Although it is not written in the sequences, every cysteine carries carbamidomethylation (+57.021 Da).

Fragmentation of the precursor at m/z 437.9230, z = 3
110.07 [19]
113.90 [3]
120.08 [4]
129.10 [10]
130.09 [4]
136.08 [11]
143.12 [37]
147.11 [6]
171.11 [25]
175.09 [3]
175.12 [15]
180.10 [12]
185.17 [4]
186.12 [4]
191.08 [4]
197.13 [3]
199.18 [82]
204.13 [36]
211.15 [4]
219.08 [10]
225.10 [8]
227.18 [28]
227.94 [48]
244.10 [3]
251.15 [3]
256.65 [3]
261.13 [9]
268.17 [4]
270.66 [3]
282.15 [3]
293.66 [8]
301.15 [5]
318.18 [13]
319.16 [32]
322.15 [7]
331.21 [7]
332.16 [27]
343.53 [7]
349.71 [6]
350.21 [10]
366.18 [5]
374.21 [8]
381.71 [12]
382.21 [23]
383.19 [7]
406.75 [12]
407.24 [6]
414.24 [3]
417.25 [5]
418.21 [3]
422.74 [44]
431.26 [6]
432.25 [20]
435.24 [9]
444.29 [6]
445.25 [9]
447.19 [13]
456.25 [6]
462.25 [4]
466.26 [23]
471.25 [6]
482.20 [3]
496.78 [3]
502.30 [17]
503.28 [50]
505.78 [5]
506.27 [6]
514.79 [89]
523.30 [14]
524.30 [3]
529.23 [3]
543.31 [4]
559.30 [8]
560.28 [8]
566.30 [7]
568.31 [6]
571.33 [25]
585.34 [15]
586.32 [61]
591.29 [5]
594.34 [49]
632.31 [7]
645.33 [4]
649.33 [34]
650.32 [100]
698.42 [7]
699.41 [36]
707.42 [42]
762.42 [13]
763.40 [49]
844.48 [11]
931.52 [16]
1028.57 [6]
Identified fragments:
y(1) +R 175.12
y(4) +YGK 523.30
y(5) +A 594.34
y(6) +L 707.42
y(7) +H 844.48
y(7)++ 422.74
y(8) +S 931.52
y(8)++ 466.26
y(9) +P 1028.57
y(9)++ 514.79
y(9)+++ 343.53
y(10)++ +I 571.33
b(2) +AV 171.11
y(4)-NH3 506.27
y(7)-NH3++ 414.24
y(9)-H2O++ 505.78
a(2) 143.12
precursor-NH3+++ 432.25
int PSH 322.15
int IPSH 435.24
imm. H 110.07
imm. Y 136.08
Best candidate: AVIPSHLAYGKR (very high)
PTMs: none
Formula: C60H98N18O15
Bond coverage: 8 of 11
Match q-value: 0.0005
Probably co-isolated: ILM(ox)AINGK/2 at m/z 438.26, with y(1) 147.11, y(2) 204.13, b(2) 227.18, y(3) 318.18, b(3) 374.21, y(4) 431.26, b(4) 445.25, y(5) 502.30, y(6) 649.33, y(7) 762.42

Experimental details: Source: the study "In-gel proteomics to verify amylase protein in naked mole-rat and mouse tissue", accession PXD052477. The study covers Mus musculus and Heterocephalus glaber. The study asks how naked mole-rat hearts handle glycogen under anoxia and whether amylase protein is present in naked mole-rat and mouse organs. Heart, liver and brain homogenates from both species were separated by SDS-PAGE, and bands in the expected amylase size ranges were excised and analysed by proteomics to verify amylase. enzyme=trypsin. The instrument in this experiment was Orbitrap Exploris 480; ions were fragmented by HCD.